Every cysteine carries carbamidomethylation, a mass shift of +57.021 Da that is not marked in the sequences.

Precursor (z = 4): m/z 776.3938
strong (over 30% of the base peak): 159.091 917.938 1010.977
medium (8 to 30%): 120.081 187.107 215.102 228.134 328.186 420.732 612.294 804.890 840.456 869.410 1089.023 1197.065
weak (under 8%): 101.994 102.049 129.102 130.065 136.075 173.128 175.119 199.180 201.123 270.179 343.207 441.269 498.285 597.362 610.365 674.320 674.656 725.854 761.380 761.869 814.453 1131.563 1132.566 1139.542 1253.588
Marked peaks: 120.081 (imm F), 136.075 (imm Y), 159.091 (imm W), 175.119 (y1), 187.107 (a2), 215.102 (b2), 270.179 (internal-IGV), 328.186 (b3), 343.207 (y3), 441.269 (b4), 498.285 (b5), 597.362 (b6), 610.365 (y6), 612.294 (y17³⁺), 674.320 (y18³⁺), 674.656 (y18³⁺ 13C), 725.854 (y13²⁺), 761.380 (y14²⁺), 804.890 (y15²⁺), 814.453 (y8), 869.410 (y16²⁺), 917.938 (y17²⁺), 1010.977 (y18²⁺), 1089.023 (y20²⁺), 1139.542 (y21²⁺), 1197.065 (y22²⁺), 1253.588 (y23²⁺)
Ranked matches: {"DVIIGVLDTGVWPESASYRDDGFGPIPAR": "firm, 99%"}
Formula: C140H212N36O44
Theoretical neutral mass: 3101.5458 Da
Bond coverage: 18 of 28
Taxon: Marchantia polymorpha
Neutral mass: 3101.546 Da
Order taken from the database: D1-V2, G10-V11, S17-D21, G22-F23, G24-I26, P27-A28

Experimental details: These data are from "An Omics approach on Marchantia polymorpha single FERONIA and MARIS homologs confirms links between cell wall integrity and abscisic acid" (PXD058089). The sample was prepared from Marchantia polymorpha. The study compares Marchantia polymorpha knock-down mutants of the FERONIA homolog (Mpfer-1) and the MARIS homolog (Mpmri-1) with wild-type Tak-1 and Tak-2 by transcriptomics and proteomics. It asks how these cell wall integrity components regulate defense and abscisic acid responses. The sample: run type: fraction series; material: thallus with rhizoids; pooled conditions: Tak-1, Tak-2, Mpfer-1, Mpmri-1; extract: strong cation exchange fractionation; fraction: SCX fraction 8. The protease used was trypsin. MS instrument: Q Exactive Plus | fragmentation: HCD.